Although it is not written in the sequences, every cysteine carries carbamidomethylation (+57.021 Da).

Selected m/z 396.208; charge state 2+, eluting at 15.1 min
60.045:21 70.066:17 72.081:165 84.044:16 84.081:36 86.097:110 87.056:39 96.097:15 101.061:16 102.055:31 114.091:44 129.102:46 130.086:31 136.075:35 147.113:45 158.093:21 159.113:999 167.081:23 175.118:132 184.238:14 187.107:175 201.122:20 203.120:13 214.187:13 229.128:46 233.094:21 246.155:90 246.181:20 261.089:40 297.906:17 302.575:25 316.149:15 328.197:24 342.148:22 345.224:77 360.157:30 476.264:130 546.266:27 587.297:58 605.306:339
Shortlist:
#1 SVEMVAR, 99%
Elemental formula: C32H58N10O11S
Monoisotopic mass: 790.4007 Da
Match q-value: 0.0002
Source protein: Cholesterol oxidase (ASPBRDRAFT_204420, A0A1L9URA2)
Location: 665-671
Species: Aspergillus brasiliensis
Observed mass: 790.401 Da
Ions assigned: 60.045 -> a1, 72.081 -> imm(V), 84.044 -> imm(E-H2O), 102.055 -> imm(E), 158.093 -> y1-NH3, 159.113 -> a2, 175.118 -> y1, 187.107 -> b2, 229.128 -> y2-NH3, 233.094 -> internal-EM-CO, 246.155 -> y2, 261.089 -> internal-EM, 316.149 -> b3, 328.197 -> y3-NH3, 342.148 -> internal-VEM-H2O, 345.224 -> y3, 360.157 -> internal-VEM, 476.264 -> y4, 587.297 -> y5-H2O, 605.306 -> y5

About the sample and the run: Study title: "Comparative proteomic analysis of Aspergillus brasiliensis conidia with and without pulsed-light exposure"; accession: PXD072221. Organism of origin: Aspergillus brasiliensis CBS 101740. Cleavage enzyme: trypsin. Instrument | Q Exactive HF.